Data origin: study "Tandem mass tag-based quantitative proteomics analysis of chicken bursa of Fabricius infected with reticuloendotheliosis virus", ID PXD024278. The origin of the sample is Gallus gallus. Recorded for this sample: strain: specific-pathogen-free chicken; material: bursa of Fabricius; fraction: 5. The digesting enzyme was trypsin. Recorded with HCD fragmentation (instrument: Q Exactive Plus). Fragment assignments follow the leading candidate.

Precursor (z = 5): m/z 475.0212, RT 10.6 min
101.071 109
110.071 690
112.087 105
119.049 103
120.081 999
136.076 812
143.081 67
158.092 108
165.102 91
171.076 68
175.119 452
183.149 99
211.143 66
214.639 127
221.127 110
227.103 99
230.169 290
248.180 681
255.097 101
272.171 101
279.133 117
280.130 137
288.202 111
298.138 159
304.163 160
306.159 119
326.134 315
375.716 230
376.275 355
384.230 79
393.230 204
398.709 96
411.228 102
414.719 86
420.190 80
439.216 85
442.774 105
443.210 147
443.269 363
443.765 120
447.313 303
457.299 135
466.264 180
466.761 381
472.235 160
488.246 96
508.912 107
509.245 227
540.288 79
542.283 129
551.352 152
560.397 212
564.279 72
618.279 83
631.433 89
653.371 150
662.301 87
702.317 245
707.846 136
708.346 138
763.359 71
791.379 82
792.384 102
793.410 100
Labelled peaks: 101.071 -> imm Q | 110.071 -> imm H | 112.087 -> imm R-NH3 | 120.081 -> imm F | 136.076 -> imm Y | 158.092 -> y1-NH3+ | 175.119 -> y1+ | 230.169 -> whole tag | 306.159 -> y2+ | 393.230 -> b1+ | 420.190 -> y6++ | 443.210 -> y3+ | 542.283 -> y4+ | 702.317 -> y5+
Likeliest peptide: [TMT6plex]-YGDGTSTFQSTTGHC[Carbamidomethyl]VHMR, 0.90
Formula: C96[13C]4H152N29[15N]O33S2; Error: +0.5 ppm; Intensity explained: 38%; Bond coverage: 7 of 18; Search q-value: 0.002; Neutral mass: 2370.070 Da